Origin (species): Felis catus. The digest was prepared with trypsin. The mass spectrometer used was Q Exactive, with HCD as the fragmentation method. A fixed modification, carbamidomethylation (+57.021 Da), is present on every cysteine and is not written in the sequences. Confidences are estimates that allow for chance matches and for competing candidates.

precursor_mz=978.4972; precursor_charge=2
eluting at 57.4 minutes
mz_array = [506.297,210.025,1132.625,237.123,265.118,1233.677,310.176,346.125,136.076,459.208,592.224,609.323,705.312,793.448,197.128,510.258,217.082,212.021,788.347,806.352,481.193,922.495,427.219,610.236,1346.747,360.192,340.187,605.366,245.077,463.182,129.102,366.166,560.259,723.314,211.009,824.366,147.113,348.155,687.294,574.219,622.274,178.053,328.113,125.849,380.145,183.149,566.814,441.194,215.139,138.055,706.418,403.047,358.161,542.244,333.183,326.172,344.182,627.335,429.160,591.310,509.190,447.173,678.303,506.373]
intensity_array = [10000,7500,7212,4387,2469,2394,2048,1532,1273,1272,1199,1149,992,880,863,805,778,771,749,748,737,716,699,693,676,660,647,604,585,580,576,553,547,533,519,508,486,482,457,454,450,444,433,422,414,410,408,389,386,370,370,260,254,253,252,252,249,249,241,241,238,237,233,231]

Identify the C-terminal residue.
K, that is, lysine.

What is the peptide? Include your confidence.
TYTDELTPIESTVPVYK
Estimated probability: 99%

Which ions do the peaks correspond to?
129.10 y(1)-H2O; 136.08 imm. Y; 147.11 y(1); 197.13 int(VP); 215.14 int(LT); 217.08 int(TD); 237.12 a(2); 245.08 int(DE); 265.12 b(2); 310.18 y(2); 326.17 int(ELT-H2O); 328.11 int(TDE-H2O); 340.19 int(PIE); 344.18 int(ELT); 346.13 int(TDE); 348.16 b(3)-H2O; 358.16 int(DEL); 360.19 int(PVY); 366.17 b(3); 380.15 int(YTD); 427.22 int(PIES); 459.21 int(TDEL); 463.18 b(4)-H2O; 481.19 b(4); 506.30 y(4); 509.19 int(YTDE); 566.81 y(10)²⁺; 592.22 b(5)-H2O; 605.37 y(5); 610.24 b(5); 627.34 int(PIESTV); 705.31 b(6)-H2O; 706.42 y(6); 723.31 b(6); 793.45 y(7); 806.35 b(7)-H2O; 824.37 b(7); 922.50 y(8); 1132.63 y(10); 1233.68 y(11); 1346.75 y(12)

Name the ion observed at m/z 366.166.
Identity of m/z 366.166: b(3) - the first 3 residues (TYT), charge 1+.

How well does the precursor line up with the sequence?
The computed m/z is 978.4960; the error is therefore +1.2 ppm.

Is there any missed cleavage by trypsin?
None.

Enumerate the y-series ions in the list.
y1, y2, y4, y5, y6, y7, y8, y10, y11 and y12.